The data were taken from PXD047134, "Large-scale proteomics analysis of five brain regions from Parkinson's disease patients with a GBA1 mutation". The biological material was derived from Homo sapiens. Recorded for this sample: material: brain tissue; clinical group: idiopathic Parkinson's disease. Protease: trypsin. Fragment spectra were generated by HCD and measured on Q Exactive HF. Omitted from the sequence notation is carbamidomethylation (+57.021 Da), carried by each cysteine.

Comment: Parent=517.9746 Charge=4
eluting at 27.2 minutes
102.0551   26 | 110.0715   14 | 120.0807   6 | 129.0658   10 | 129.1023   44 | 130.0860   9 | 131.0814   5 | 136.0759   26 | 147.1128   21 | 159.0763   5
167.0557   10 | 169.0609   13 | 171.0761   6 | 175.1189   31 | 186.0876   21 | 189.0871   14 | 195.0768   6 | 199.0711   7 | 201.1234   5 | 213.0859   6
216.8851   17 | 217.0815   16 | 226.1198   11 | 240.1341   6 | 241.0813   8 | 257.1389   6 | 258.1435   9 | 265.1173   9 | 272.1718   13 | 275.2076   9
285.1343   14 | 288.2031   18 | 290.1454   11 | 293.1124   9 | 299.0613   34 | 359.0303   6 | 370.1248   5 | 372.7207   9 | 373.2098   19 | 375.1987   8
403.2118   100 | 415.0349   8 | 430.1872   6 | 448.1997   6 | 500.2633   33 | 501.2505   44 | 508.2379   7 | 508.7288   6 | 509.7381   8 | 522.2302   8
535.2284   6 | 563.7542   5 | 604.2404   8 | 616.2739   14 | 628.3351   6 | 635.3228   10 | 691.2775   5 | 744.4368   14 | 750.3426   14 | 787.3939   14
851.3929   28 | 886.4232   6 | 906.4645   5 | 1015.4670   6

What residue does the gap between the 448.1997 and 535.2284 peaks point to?
The interval measures 87.0287 and matches serine (S), residue mass 87.0320.

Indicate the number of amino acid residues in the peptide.
Length: 17 residues.

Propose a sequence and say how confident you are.
1. HFYSSSESEEEEESHKK - 0.99

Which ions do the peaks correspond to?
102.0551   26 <imm(E)> | 110.0715   14 <imm(H)> | 120.0807   6 <imm(F)> | 129.0658   10 <unassigned> | 129.1023   44 <y1-H2O> | 130.0860   9 <y1-NH3> | 131.0814   5 <unassigned> | 136.0759   26 <imm(Y)> | 147.1128   21 <y1> | 159.0763   5 <unassigned>
167.0557   10 <unassigned> | 169.0609   13 <unassigned> | 171.0761   6 <unassigned> | 175.1189   31 <unassigned> | 186.0876   21 <unassigned> | 189.0871   14 <unassigned> | 195.0768   6 <unassigned> | 199.0711   7 <unassigned> | 201.1234   5 <unassigned> | 213.0859   6 <unassigned>
216.8851   17 <unassigned> | 217.0815   16 <unassigned> | 226.1198   11 <unassigned> | 240.1341   6 <unassigned> | 241.0813   8 <unassigned> | 257.1389   6 <a2> | 258.1435   9 <unassigned> | 265.1173   9 <unassigned> | 272.1718   13 <unassigned> | 275.2076   9 <y2>
285.1343   14 <b2> | 288.2031   18 <unassigned> | 290.1454   11 <unassigned> | 293.1124   9 <unassigned> | 299.0613   34 <unassigned> | 359.0303   6 <unassigned> | 370.1248   5 <unassigned> | 372.7207   9 <unassigned> | 373.2098   19 <unassigned> | 375.1987   8 <unassigned>
403.2118   100 <unassigned> | 415.0349   8 <unassigned> | 430.1872   6 <b3-H2O> | 448.1997   6 <b3> | 500.2633   33 <unassigned> | 501.2505   44 <unassigned> | 508.2379   7 <y8^2> | 508.7288   6 <unassigned> | 509.7381   8 <unassigned> | 522.2302   8 <unassigned>
535.2284   6 <b4> | 563.7542   5 <y9-H2O^2> | 604.2404   8 <unassigned> | 616.2739   14 <y10^2> | 628.3351   6 <y5> | 635.3228   10 <unassigned> | 691.2775   5 <b6-H2O> | 744.4368   14 <unassigned> | 750.3426   14 <unassigned> | 787.3939   14 <unassigned>
851.3929   28 <unassigned> | 886.4232   6 <y7> | 906.4645   5 <unassigned> | 1015.4670   6 <y8>
Likely co-fragmented peptide: GQTDLM(+15.99)AER/2 at m/z 518.74, with y1 175.1189; b2 186.0876; y3 375.1987; y4 522.2302; y6 750.3426; y7 851.3929